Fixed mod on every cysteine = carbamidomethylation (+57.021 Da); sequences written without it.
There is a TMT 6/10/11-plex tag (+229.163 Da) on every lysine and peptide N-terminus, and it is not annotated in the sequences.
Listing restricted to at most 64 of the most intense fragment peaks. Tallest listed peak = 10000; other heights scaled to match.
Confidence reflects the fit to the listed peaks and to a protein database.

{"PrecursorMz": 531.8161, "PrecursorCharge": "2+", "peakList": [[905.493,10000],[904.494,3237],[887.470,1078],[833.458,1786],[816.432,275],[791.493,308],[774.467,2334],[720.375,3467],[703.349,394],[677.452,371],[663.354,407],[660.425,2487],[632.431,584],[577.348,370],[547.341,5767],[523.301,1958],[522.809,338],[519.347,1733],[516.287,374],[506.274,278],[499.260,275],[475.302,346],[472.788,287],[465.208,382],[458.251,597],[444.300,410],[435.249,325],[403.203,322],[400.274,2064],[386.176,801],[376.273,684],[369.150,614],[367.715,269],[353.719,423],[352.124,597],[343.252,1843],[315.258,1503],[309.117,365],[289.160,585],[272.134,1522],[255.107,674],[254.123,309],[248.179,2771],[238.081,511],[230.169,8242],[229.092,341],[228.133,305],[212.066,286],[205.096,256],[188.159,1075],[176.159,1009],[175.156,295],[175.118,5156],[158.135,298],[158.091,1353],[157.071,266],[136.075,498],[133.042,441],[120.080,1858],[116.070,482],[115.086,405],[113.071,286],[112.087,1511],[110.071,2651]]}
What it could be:
* LGFLNNR | 99%
Calculated mass: 1061.6185 Da | Error: -0.8 ppm | Intensity explained: 58% | Bond coverage: 6 of 6 | From protein: RNA helicase (NEMVEDRAFT_v1g191975, A7SP82) | Species: Nematostella vectensis | Stretches of unproven order: none
Fragment annotation:
| m/z | ion |
|---|---|
| 175.118 | y1+ |
| 289.160 | y2+ |
| 403.203 | y3+ |
| 516.287 | y4+ |
| 663.354 | y5+ |
| 720.375 | y6+ |
| 343.252 | b1+ |
| 400.274 | b2+ |
| 547.341 | b3+ |
| 660.425 | b4+ |
| 774.467 | b5+ |
| 158.091 | y1-NH3+ |
| 272.134 | y2-NH3+ |
| 386.176 | y3-NH3+ |
| 499.260 | y4-NH3+ |
| 703.349 | y6-NH3+ |
| 315.258 | a1+ |
| 519.347 | a3+ |
| 632.431 | a4+ |
| 522.809 | prec-H2O++ |
| 523.301 | prec-NH3++ |
| 205.096 | int. GF |
| 228.133 | int. LN |
| 229.092 | int. NN |
| 112.087 | imm R-NH3 |
| 120.080 | imm F |
| 230.169 | tag ion |

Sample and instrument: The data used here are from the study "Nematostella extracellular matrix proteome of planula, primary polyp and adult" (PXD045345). Organism: Nematostella vectensis. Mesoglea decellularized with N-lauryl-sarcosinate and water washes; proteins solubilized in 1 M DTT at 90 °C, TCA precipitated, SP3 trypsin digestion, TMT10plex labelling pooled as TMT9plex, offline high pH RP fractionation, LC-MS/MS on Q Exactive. Sample details: material: decellularized mesoglea (extracellular matrix). Digestion enzyme: trypsin. For these measurements the instrument was Q Exactive.